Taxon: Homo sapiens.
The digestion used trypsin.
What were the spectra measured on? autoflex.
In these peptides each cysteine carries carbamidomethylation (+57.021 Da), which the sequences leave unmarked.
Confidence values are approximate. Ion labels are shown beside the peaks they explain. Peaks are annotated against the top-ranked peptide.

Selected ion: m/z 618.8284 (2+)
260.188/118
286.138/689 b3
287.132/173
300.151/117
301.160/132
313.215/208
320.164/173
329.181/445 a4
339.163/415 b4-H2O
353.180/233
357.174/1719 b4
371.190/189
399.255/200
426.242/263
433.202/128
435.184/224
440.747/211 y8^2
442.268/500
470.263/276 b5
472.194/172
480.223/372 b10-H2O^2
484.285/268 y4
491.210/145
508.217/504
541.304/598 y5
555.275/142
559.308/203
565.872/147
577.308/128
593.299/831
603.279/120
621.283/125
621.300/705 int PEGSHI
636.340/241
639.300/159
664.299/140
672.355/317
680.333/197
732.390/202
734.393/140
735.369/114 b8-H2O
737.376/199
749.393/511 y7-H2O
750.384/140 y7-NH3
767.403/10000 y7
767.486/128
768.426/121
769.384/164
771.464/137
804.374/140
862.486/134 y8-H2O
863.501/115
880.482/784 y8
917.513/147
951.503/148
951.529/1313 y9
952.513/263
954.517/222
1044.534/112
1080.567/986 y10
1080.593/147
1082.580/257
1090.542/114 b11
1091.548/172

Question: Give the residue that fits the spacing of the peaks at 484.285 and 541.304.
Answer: The gap comes to 57.019. The residue that fits is glycine (G), residue mass 57.021.

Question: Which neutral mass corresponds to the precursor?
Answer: 1235.642 Da = 2 × (m/z − 1.00728).

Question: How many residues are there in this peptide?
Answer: Residue count: 12.

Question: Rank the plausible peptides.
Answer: GVEAIPEGSHIK (confidence 0.99)

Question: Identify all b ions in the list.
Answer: b3, b4, b5 and b11.

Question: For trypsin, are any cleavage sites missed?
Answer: None present.

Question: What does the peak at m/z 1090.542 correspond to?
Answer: m/z 1090.542 is due to b11, that is, the first 11 residues (GVEAIPEGSHI), charge 1+.